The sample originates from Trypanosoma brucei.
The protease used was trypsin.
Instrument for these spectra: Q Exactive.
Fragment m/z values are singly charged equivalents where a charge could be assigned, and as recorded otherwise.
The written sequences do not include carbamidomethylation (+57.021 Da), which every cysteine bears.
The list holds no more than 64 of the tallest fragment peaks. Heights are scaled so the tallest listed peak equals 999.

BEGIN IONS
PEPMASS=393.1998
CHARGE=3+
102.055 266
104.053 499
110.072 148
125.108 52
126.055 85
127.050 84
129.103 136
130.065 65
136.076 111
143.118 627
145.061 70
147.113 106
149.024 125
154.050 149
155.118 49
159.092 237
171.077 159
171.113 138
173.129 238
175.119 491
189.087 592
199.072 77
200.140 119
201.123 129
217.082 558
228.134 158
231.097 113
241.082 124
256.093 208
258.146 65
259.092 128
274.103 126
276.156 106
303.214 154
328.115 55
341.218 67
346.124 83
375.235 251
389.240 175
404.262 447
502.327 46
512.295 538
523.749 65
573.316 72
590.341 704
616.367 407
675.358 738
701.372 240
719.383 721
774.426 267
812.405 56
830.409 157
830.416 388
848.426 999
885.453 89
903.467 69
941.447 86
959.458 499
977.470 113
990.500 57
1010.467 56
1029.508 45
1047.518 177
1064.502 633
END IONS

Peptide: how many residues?
Peptide length = 9 residues.

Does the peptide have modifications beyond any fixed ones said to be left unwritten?
No.

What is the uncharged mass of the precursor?
It is 1176.578 Da, since (m/z − 1.00728) × 3 gives that value.

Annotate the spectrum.
175.12 y1 +R
303.21 y2 +K
404.26 y3 +T
590.34 y4 +W
719.38 y5 +E
848.43 y6 +E
977.47 y7 +E
1064.50 y8 +S
201.12 b2 +LS
573.32 y4-NH3
701.37 y5-H2O
830.42 y6-H2O
959.46 y7-H2O
523.75 y8-H2O 2+
173.13 a2
189.09 int(SE-CO)
199.07 int(SE-H2O)
217.08 int(SE)
231.10 int(EE-CO)
241.08 int(EE-H2O)
259.09 int(EE)
328.12 int(SEE-H2O)
346.12 int(SEE)
102.06 imm. E
159.09 imm. W

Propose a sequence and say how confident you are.
LSEEEWTKR
Probability correct: 99%
Other candidates: none in contention

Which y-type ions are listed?
y1, y2, y3, y4, y5, y6, y7 and y8.

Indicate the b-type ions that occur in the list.
b2.

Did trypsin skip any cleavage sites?
The count is 1, after K8.